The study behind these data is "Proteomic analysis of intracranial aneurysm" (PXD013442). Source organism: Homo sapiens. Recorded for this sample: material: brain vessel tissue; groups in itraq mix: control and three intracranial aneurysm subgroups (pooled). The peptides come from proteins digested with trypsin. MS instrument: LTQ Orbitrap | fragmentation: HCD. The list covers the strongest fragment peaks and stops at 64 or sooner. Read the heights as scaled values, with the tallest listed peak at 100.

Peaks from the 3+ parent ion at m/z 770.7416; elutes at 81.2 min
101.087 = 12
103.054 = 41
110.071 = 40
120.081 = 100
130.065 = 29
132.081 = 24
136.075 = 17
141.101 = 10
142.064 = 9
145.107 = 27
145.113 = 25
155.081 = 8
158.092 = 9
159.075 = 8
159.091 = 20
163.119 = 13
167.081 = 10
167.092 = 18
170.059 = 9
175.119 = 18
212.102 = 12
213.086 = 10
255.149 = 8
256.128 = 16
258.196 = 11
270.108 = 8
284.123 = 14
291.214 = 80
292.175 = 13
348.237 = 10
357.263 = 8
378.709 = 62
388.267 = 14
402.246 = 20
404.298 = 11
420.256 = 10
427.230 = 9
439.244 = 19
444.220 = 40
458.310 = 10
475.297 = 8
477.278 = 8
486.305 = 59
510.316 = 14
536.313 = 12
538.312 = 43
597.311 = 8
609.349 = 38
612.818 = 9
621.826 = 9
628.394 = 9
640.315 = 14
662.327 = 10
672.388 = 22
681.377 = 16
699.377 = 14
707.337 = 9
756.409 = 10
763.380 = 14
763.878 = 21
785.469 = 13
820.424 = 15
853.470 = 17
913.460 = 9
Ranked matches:
- [+144.1021]-LVEWIIVQC[+57.0215]GPDVGRPD[+57.0215]R 40%
Precursor neutral mass: 2309.203 Da
Fragment assignments: y1 (175.119), y3 (444.220), y6 (756.409), y6^2+ (378.709), y13^2+ (763.380), b1 (258.196), b2 (357.263), b3 (486.305), b4 (672.388), b5 (785.469), y1-NH3 (158.092), y5-NH3 (640.315), a3 (458.310), GPD internal (270.108), imm. W (159.091), y13^2+ 13C (763.878)